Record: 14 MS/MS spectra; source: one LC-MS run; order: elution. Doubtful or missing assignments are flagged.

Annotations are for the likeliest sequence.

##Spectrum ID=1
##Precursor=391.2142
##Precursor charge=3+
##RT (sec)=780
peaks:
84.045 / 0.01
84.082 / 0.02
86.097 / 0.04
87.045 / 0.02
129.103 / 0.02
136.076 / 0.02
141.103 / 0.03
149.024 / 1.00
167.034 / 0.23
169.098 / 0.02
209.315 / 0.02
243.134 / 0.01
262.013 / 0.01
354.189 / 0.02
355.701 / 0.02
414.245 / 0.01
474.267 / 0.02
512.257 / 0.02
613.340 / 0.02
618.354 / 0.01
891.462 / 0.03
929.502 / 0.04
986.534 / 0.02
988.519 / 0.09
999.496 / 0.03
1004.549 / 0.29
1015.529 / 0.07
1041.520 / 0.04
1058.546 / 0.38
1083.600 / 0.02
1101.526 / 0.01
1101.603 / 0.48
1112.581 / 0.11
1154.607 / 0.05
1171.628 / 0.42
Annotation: nothing assigned
Top hit: no peptide assigned

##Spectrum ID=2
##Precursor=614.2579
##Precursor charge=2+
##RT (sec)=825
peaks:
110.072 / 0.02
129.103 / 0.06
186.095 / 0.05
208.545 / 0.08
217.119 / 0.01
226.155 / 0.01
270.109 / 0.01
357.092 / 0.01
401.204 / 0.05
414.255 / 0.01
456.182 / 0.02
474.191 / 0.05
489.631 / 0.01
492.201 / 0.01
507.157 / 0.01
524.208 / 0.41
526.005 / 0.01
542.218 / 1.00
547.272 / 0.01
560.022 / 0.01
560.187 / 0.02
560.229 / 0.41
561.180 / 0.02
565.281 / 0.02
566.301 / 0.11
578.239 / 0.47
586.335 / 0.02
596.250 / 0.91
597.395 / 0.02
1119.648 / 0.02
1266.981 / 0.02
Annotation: nothing assigned
Top hit: unidentified

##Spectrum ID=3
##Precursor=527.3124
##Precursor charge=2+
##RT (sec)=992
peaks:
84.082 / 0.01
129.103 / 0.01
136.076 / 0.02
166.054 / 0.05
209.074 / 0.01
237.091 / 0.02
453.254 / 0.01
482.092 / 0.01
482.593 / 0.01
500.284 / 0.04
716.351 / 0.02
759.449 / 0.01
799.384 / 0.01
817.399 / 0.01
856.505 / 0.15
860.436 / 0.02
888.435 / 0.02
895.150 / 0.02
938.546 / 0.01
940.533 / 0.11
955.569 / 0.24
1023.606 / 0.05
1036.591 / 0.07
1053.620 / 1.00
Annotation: nothing assigned
Top hit: unidentified

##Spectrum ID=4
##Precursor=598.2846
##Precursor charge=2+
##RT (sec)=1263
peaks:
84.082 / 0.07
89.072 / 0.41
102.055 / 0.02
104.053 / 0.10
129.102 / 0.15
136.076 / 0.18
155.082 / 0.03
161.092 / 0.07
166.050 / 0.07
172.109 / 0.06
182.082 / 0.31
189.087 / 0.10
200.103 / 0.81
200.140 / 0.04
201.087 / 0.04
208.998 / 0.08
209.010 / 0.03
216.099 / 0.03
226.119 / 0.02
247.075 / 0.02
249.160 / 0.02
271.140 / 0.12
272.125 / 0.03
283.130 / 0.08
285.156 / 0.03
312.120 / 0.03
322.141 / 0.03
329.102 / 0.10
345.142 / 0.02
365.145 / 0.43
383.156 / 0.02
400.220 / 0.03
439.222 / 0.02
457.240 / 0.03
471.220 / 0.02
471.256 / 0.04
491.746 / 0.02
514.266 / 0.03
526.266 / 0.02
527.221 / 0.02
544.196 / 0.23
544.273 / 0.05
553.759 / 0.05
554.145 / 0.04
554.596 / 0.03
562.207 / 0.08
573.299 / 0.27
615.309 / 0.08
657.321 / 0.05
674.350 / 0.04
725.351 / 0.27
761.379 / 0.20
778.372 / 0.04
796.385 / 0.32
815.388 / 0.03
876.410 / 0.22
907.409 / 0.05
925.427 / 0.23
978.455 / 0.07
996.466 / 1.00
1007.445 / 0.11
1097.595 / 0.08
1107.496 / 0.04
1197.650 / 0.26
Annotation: y1 = 182.082, y2 = 283.130, y7 = 725.351, y8 = 796.385, y9 = 925.427, y10 = 996.466, b2 = 200.103, b3 = 271.140, b5 = 471.220, y3-H2O = 322.141, y8-H2O = 778.372, y9-H2O = 907.409, y10-H2O = 978.455, y11-NH3 = 1107.496, y11-H2O++ = 553.759, b4-NH3 = 383.156, a2 = 172.109, int. AK = 200.140, int. AE = 201.087, int. AEA = 272.125, int. GEGT = 345.142, int. AEAK = 400.220, Imm-K-NH3 = 84.082, Imm-E = 102.055, Imm-Y = 136.076
Top hit: AQAEAKAGEGTY
How sure: confident, 98%
Next best: nothing close
PTMs: none; Elemental formula: C50H78N14O20
Another precursor seems to contribute: STMDSTPATER [z=2] - b2 = 189.087, y5 = 573.299, y6 = 674.350, y7 = 761.379, y8 = 876.410, y9 = 1007.445

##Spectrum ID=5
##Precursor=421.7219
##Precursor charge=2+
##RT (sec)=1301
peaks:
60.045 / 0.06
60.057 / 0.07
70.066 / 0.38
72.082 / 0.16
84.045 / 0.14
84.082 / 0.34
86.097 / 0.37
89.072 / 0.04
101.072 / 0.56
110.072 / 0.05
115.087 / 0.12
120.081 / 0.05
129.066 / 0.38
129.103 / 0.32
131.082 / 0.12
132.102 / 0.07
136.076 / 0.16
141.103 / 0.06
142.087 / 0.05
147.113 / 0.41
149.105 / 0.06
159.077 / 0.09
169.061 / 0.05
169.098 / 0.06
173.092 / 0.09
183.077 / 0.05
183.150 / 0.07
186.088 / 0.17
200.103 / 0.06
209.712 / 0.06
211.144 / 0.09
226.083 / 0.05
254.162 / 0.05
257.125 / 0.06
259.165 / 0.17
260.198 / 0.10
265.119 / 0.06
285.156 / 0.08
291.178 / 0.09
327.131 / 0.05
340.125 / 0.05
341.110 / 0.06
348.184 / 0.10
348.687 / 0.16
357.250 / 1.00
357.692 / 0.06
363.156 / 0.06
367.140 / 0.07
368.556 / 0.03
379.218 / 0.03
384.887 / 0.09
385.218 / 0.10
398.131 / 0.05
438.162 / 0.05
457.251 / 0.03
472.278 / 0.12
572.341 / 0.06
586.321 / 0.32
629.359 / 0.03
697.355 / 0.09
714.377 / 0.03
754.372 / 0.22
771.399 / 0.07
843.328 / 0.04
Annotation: y1 = 147.113, y2 = 260.198, y3 = 357.250, y4 = 472.278, y5 = 586.321, y6 = 714.377, y6++ = 357.692, y7 = 771.399, b2 = 129.066, b3 = 257.125, y1-H2O = 129.103, y6-NH3 = 697.355, y6-H2O++ = 348.687, y7-NH3 = 754.372, a2 = 101.072, int. PL-CO = 183.150, int. GQ = 186.088, int. PL = 211.144, int. NDP = 327.131, Imm-P = 70.066, Imm-Q-NH3 = 84.045, Imm-K-NH3 = 84.082, Imm-L/I = 86.097
Top hit: AGQNDPLK
How sure: confident, 99%
Next best: nothing close
PTMs: none; Elemental formula: C35H59N11O13

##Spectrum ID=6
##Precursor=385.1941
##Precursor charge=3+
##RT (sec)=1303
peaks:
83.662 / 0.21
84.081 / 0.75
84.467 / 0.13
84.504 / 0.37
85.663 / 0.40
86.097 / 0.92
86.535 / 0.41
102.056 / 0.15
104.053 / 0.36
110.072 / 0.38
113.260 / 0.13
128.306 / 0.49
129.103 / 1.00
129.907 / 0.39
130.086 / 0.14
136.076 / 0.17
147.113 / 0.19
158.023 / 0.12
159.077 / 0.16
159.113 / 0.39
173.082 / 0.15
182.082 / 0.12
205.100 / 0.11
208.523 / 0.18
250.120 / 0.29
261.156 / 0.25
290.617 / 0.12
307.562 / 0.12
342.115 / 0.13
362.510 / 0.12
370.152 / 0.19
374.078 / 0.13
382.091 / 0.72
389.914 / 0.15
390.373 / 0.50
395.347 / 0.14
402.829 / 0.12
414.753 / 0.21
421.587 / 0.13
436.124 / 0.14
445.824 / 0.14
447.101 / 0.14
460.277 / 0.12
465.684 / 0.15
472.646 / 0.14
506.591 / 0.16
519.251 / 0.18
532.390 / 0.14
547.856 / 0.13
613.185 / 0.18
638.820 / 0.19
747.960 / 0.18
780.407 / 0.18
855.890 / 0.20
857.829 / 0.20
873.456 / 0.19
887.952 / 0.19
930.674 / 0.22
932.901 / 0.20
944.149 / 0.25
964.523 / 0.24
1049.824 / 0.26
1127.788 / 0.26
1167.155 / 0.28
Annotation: nothing assigned
Top hit: no confident match

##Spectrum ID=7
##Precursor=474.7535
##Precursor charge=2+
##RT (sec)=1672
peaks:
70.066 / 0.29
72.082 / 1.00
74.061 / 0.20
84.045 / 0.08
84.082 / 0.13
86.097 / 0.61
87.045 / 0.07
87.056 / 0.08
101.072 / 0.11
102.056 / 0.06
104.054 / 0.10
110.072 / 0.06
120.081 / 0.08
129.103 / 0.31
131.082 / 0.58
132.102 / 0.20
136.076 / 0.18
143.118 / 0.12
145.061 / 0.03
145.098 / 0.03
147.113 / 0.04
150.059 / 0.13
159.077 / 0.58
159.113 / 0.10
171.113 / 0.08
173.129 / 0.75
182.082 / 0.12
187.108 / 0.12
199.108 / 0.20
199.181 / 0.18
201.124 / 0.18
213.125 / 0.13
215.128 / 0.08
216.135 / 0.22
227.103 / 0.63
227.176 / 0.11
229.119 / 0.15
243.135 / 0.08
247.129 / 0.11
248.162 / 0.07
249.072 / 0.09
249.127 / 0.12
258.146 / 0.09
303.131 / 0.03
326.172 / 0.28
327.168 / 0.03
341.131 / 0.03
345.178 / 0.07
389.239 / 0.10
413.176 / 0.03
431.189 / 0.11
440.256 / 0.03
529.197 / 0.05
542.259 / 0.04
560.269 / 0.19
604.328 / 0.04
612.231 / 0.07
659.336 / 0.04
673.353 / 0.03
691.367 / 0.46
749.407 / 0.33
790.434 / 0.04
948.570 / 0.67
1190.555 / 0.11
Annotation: y1 = 132.102, y3 = 389.239, y5 = 604.328, y6 = 691.367, y7 = 790.434, b2 = 159.077, b3 = 258.146, b4 = 345.178, b6 = 560.269, y2-H2O = 243.135, y6-H2O = 673.353, b4-H2O = 327.168, b6-H2O = 542.259, a2 = 131.082, int. SQS = 303.131, Imm-V = 72.082, Imm-E-H2O = 84.045, Imm-K-NH3 = 84.082, Imm-L/I = 86.097, Imm-Q = 101.072, Imm-E = 102.056
Top hit: SAVSQSKEL
How sure: probable, 90%
Next best: nothing close
PTMs: none; Elemental formula: C39H69N11O16

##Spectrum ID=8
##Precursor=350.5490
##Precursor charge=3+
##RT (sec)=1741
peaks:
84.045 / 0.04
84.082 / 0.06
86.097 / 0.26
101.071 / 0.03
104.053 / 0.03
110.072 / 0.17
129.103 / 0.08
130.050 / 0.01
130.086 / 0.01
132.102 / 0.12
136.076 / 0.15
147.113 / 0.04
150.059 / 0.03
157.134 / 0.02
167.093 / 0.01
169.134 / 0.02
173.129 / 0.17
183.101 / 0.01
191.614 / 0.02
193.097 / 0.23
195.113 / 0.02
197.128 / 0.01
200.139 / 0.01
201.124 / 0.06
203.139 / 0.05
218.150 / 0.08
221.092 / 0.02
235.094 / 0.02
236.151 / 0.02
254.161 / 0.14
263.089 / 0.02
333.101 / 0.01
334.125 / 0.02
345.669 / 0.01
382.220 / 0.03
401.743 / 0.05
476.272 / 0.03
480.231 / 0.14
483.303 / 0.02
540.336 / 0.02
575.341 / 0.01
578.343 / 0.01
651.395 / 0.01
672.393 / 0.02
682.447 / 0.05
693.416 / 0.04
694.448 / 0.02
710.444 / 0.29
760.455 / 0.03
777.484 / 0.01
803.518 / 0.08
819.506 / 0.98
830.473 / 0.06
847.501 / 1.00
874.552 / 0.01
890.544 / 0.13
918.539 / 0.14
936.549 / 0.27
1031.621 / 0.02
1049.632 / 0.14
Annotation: y1 = 132.102, y2 = 203.139, b4 = 540.336, b6 = 710.444, b7 = 847.501, b8 = 918.539, b6-NH3 = 693.416, b7-NH3 = 830.473, a6 = 682.447, a7 = 819.506, a8 = 890.544, prec = 1049.632, Imm-Q-NH3 = 84.045, Imm-L/I = 86.097, Imm-Q = 101.071, Imm-H = 110.072
Top hit: RVRQLGHAL
How sure: probable, 85%
Next best: nothing close
PTMs: none; Elemental formula: C45H80N18O11

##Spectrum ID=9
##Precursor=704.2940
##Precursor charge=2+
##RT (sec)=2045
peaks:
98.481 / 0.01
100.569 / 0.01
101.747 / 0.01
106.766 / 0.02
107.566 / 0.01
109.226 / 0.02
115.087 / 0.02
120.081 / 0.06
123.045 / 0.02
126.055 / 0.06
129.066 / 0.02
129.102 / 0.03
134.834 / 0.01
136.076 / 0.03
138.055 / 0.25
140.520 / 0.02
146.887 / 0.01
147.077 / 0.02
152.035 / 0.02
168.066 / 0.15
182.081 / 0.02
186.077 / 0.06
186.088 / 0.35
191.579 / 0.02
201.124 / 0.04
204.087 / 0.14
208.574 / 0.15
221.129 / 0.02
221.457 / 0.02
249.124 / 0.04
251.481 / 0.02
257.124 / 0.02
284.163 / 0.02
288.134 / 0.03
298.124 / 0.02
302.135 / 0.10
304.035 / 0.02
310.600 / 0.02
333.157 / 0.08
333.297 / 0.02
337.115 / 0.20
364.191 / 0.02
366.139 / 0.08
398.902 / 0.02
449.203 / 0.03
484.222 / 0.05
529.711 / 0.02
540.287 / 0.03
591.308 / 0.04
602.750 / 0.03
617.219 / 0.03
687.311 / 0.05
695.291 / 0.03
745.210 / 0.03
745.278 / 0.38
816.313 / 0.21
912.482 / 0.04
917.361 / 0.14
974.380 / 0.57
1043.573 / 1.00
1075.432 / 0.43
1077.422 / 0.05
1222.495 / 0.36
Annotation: nothing assigned
Top hit: no reliable match

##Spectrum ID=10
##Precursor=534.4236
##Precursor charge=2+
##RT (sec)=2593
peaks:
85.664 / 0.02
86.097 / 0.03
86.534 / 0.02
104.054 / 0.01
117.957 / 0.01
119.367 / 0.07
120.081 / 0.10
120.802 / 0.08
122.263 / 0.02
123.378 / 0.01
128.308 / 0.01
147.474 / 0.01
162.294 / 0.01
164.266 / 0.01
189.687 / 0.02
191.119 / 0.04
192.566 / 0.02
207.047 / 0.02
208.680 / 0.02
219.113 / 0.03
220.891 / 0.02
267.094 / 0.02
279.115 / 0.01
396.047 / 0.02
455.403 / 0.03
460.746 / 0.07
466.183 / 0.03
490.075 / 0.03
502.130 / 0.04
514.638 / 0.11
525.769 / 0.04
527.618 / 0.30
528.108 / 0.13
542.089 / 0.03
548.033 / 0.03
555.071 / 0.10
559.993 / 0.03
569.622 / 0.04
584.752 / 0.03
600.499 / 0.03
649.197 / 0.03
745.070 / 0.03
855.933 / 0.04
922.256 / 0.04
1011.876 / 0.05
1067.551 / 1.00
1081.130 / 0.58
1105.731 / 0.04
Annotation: nothing assigned
Top hit: no peptide assigned

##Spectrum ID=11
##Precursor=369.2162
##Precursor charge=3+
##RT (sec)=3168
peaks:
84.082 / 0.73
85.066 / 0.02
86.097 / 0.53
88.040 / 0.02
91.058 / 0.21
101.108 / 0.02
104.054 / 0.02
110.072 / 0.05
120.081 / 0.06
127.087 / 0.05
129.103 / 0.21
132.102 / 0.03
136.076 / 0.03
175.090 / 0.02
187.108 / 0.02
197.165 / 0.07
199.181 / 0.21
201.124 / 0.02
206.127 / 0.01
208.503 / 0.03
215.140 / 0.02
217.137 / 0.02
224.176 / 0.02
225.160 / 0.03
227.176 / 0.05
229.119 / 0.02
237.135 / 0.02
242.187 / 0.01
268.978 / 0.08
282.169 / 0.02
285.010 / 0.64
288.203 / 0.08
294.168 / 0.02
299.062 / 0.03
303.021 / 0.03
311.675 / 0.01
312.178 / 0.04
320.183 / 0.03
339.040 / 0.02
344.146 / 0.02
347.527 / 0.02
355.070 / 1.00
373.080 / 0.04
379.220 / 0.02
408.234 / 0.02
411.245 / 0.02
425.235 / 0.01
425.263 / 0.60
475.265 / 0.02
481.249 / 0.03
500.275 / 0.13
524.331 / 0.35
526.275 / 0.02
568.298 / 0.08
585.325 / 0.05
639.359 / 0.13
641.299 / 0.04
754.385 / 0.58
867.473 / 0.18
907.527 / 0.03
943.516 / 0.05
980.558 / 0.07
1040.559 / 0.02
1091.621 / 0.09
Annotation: y3 = 411.245, y3++ = 206.127, y4 = 526.275, y5 = 639.359, y5++ = 320.183, b2-NH3 = 237.135, Imm-L/I = 86.097, Imm-D = 88.040, Imm-H = 110.072
Top hit: RPGRLDRHV
How sure: likely, 80%
Next best: nothing close

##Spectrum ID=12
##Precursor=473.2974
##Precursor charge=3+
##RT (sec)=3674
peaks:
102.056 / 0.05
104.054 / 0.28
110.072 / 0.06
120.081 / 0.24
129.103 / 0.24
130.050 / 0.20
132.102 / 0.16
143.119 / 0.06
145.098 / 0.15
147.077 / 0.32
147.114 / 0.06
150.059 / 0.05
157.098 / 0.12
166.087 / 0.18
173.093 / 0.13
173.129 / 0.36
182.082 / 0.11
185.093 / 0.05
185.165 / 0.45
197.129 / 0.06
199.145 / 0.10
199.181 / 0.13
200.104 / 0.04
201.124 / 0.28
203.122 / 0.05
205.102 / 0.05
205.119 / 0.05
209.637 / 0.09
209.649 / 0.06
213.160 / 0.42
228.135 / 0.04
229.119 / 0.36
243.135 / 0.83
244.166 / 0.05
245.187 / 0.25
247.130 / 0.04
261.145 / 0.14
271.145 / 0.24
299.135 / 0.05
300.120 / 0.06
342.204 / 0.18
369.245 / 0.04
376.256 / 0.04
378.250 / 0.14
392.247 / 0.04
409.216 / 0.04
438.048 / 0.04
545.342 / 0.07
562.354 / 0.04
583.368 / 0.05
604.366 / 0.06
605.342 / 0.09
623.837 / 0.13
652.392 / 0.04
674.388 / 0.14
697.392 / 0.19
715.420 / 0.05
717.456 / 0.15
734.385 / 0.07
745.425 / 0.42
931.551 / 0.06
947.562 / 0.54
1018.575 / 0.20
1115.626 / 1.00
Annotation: nothing assigned
Top hit: unidentified

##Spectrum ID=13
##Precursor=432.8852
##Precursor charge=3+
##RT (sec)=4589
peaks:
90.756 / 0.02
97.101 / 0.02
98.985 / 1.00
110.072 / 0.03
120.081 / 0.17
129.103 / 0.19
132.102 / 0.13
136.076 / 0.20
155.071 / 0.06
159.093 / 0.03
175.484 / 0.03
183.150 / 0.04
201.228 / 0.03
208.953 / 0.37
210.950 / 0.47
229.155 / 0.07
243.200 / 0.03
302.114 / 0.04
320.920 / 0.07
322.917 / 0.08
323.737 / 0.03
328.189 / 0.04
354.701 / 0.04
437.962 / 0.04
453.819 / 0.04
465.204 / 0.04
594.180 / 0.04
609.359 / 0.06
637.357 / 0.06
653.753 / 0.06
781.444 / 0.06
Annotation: nothing assigned
Top hit: none found

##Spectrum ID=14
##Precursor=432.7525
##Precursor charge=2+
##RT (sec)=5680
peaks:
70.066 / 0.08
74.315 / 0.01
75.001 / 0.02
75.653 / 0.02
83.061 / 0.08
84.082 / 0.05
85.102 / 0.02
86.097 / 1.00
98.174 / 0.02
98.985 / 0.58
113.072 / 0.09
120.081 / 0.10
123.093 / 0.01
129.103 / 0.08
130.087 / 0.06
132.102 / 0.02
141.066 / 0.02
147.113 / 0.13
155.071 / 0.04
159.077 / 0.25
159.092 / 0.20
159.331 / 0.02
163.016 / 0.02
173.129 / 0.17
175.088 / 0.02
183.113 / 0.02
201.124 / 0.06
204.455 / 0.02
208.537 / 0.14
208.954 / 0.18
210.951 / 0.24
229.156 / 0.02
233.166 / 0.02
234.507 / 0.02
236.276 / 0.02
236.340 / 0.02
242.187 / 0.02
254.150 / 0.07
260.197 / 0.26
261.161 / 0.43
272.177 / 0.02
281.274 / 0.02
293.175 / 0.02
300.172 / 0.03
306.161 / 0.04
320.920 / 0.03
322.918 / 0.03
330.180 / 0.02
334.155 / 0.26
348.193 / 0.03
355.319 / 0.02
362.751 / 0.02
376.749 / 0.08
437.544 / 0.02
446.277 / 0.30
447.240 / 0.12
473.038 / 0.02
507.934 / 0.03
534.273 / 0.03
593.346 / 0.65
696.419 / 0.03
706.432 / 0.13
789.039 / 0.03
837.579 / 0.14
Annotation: nothing assigned
Top hit: no reliable match

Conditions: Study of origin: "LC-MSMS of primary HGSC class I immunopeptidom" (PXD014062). This one is from Homo sapiens. The sample: material: ovarian tumor tissue; clinical group: high-grade serous ovarian carcinoma; extract: MHC class I immunoprecipitated peptides (W6/32). Proteolytic digestion was not part of the sample preparation. The measurements were made on Q Exactive HF.